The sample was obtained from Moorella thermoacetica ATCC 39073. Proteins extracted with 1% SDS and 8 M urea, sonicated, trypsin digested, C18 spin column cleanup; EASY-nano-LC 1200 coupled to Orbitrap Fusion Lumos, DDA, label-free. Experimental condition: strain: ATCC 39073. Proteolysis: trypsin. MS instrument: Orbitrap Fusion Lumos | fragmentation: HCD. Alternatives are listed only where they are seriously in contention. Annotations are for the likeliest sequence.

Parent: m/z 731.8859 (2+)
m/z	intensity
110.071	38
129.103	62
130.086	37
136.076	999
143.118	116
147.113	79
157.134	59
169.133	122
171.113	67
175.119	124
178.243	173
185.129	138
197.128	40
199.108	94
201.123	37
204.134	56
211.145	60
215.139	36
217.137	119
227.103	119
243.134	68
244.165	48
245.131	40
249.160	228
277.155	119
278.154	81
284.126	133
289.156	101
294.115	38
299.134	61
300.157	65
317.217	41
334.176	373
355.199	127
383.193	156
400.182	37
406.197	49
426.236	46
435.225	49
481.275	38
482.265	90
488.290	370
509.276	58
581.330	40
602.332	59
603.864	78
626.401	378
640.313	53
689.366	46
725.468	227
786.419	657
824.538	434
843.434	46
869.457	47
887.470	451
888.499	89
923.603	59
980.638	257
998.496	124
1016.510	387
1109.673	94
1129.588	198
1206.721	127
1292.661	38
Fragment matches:
- 147.113: y1 +K
- 278.154: y2 +M
- 488.290: y4 +PL
- 602.332: y5 +N
- 689.366: y6 +S
- 786.419: y7 +P
- 887.470: y8 +T
- 1016.510: y9 +E
- 1129.588: y10 +L
- 1292.661: y11 +Y
- 171.113: b2 +GL
- 334.176: b3 +Y
- 129.103: y1-H2O
- 130.086: y1-NH3
- 869.457: y8-H2O
- 998.496: y9-H2O
- 143.118: a2
- 199.108: internal TP
- 211.145: internal PL
- 215.139: internal LE-CO
- 217.137: internal LM-CO
- 243.134: internal LE
- 245.131: internal LM
- 249.160: internal LY-CO
- 277.155: internal LY
- 299.134: internal PSN
- 400.182: internal TPSN
- 406.197: internal YLE
- 509.276: internal PSNPL
- 640.313: internal PSNPLM
- 136.076: immonium Y
Matches:
1. GLYLETPSNPLMK, 0.99
Explained intensity: 59% | Bonds covered: 10 of 12 | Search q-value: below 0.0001 | Residues the ladder does not order: G1-L2, P10-L11
Probably mixed in: LAAPEGVVVPLAAVR, 2+, precursor 731.44. Ions: y1 175.119, b2 185.129, y6 626.401, y7 725.468, y8 824.538, y9 923.603, y11 1109.673, y12 1206.721